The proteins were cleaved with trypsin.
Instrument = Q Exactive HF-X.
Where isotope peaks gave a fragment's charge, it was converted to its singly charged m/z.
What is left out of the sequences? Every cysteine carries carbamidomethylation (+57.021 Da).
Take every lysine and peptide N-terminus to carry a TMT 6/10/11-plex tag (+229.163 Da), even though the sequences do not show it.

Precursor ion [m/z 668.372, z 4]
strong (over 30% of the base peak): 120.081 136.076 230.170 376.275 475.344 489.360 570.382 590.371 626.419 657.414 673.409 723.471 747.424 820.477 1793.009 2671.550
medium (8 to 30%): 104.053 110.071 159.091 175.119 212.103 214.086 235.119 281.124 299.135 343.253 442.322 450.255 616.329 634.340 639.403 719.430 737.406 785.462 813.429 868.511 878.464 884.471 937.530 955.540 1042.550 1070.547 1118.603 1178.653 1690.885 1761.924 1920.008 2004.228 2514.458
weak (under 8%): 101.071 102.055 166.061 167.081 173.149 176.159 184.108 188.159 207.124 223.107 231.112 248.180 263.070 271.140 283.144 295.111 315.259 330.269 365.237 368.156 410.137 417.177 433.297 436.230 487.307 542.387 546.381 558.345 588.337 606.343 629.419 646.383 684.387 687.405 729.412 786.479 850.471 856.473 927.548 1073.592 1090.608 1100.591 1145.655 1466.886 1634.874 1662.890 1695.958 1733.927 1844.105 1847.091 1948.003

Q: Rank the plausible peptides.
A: YGPSLMPGGN(deam)KEAWPHIK
Confidence in the match: fairly confident, 95%
Also possible: nothing close

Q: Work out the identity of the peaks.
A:
102.055 imm E
104.053 imm M
110.071 imm H
136.076 imm Y
159.091 imm W
212.103 PGG internal
230.170 whole tag
365.237 a1+
376.275 y1+
450.255 b2+
489.360 y2+
558.345 KEA internal
606.343 a4+
616.329 b4-H2O+
626.419 y3+
634.340 b4+
684.387 PGGN(deam)K internal
719.430 a5+
723.471 y4+
729.412 b5-H2O+
747.424 b5+
813.429 PGGN(deam)KE internal
850.471 a6+
878.464 b6+
1466.886 y8+
1662.890 a12+
1690.885 b12+
1695.958 y11+
1733.927 a13+
1761.924 b13+
1793.009 y12+
1920.008 a14+
1948.003 b14+

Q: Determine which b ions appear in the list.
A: b2, b4, b5, b6, b12, b13 and b14.

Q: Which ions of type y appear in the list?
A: y1, y2, y3, y4, y8, y11 and y12.

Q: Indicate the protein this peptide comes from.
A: 6-phosphogluconate dehydrogenase, decarboxylating (PGD, P52209), residues 137 to 154.